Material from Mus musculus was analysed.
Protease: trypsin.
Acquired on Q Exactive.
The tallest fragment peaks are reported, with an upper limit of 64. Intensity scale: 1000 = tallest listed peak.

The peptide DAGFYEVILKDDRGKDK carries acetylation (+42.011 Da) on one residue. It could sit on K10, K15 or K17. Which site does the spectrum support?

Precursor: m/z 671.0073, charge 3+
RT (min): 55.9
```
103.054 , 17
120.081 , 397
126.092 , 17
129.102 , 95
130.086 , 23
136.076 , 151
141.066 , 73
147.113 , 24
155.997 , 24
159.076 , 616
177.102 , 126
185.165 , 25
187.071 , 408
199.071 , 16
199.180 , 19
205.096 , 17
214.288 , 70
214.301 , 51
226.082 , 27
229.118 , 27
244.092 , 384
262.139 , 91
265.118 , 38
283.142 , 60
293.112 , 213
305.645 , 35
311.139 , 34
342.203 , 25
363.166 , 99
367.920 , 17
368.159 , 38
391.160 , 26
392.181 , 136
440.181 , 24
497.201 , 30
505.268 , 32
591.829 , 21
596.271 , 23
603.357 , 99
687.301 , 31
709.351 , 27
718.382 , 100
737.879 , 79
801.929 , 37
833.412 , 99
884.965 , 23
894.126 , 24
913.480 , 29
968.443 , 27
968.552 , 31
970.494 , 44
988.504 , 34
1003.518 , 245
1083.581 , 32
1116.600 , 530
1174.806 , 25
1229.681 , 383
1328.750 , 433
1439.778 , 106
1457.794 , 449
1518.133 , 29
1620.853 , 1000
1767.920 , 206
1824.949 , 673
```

The site that agrees with y5 at 603.357, y6 at 718.382 and y7 at 833.412 is K10 and not K15. y5 at 603.357, y6 at 718.382 and y7 at 833.412 can be explained by K10 but not by K17. Modification site K10, peptide DAGFYEVILK[Acetyl]DDRGKDK.

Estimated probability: 0.99
Peak labels:
y1 +K	147.113
y2 +D	262.139
y5 +RGK	603.357
y6 +D	718.382
y7 +D	833.412
y8 +K[Acetyl]	1003.518
y9 +L	1116.600
y10 +I	1229.681
y11 +V	1328.750
y12 +E	1457.794
y13 +Y	1620.853
y14 +F	1767.920
y15 +G	1824.949
b2 +DA	187.071
b3 +G	244.092
b4 +F	391.160
y1-H2O	129.102
y1-NH3	130.086
y12-H2O	1439.778
y13-H2O^2	801.929
b3-H2O	226.082
a2	159.076
a4	363.166
int GF-CO	177.102
int GF	205.096
int EV	229.118
int YE-CO	265.118
int FY-CO	283.142
int YE	293.112
int FY	311.139
int EVI	342.203
int GFY	368.159
int YEV	392.181
int FYE	440.181
int GFYE	497.201
int YEVI	505.268
immonium F	120.081
immonium K(ac)-NH3	126.092
immonium Y	136.076